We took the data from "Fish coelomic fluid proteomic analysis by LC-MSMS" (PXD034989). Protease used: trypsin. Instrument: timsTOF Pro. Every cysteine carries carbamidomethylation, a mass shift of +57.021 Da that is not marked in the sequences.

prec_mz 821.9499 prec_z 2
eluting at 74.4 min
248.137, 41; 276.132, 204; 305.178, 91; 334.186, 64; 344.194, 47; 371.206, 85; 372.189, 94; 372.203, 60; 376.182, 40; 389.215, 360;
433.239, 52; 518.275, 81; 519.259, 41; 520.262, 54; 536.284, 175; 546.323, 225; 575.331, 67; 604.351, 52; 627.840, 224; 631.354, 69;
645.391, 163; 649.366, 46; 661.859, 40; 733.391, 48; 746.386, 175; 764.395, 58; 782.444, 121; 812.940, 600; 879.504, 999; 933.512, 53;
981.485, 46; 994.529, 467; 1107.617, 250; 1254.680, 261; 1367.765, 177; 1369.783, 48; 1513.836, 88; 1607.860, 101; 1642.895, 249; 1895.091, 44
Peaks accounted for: 248.137: a2, 276.132: b2, 305.178: y3, 334.186: PHV internal, 371.206: b3-H2O, 372.189: b3-NH3, 376.182: FID internal, 389.215: b3, 433.239: y4, 518.275: b4-H2O, 519.259: b4-NH3, 536.284: b4, 546.323: y5, 575.331: PHVLQ internal, 627.840: y11 2+, 631.354: b5-H2O, 645.391: y6, 649.366: b5, 746.386: b6-H2O, 764.395: b6, 782.444: y7, 812.940: p-H2O 2+, 879.504: y8, 981.485: b8-NH3, 994.529: y9, 1107.617: y10, 1254.680: y11, 1367.765: y12, 1642.895: p
First choice: QFIFIDPHVLQSAK
Probability correct: 99%
PTMs: none; Chemical formula: C78H119N19O20; Calculated monoisotopic mass: 1641.8879 Da; Share of listed intensity explained: 90%; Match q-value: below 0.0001; Observed mass: 1641.885 Da; Order taken from the database: Q1-F2, S12-K14